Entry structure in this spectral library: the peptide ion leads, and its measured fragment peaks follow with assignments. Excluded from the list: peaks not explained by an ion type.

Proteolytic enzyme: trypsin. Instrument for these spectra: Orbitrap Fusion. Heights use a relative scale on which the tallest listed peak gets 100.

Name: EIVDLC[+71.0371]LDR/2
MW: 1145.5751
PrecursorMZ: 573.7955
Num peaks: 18
84.045 10 immonium E-H2O
86.097 70 immonium L/I
102.055 9 a1
158.093 3 y1-NH3
175.119 39 y1
215.138 100 a2
225.122 5 b2-H2O
243.134 24 b2
290.145 8 y2
324.192 9 b3-H2O
328.185 3 internal-IVD
345.682 4 y5²⁺
403.228 12 y3
439.218 10 b4-H2O
577.276 39 y4
690.358 35 y5
805.385 53 y6
904.455 36 y7
ID confidence: fairly high, 90%